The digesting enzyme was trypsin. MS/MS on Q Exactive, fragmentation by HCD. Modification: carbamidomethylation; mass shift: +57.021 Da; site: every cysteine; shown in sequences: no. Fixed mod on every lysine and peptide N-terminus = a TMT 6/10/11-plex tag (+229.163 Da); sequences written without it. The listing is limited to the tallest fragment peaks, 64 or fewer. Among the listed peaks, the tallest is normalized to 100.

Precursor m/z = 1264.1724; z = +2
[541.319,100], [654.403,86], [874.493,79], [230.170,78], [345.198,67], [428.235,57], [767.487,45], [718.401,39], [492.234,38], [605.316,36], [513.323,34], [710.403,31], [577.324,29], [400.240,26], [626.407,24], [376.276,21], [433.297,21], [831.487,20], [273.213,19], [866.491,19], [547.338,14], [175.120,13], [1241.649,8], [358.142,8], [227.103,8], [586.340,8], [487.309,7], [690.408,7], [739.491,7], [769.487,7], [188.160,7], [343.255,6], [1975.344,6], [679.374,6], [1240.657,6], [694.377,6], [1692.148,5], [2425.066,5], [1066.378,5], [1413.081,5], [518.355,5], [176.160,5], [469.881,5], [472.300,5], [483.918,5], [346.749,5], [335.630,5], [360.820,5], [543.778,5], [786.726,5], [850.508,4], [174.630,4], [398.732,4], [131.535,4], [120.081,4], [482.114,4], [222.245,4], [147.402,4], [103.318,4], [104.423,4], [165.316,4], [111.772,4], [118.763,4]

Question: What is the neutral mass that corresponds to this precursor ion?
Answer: That works out to 2526.330 Da: (m/z − 1.00728) × 2.

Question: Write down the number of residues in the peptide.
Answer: Residues: 19.

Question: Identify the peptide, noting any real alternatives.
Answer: DM(+15.99)IILPEMVGSMVGVYNGK
How sure: secure

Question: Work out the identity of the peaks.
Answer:
b3-CH4SO: 541.319
b4-CH4SO: 654.403
intact tag: 230.170
b1: 345.198
b2-CH4SO: 428.235
b5-CH4SO: 767.487
b4: 718.401
b2: 492.234
b3: 605.316
y4: 710.403
a3: 577.324
y1: 376.276
y2: 433.297
b5: 831.487
y6: 866.491
y3: 547.338
int(PEM): 358.142
a4: 690.408
y10: 1240.657

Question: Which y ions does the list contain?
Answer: y1, y2, y3, y4, y6 and y10.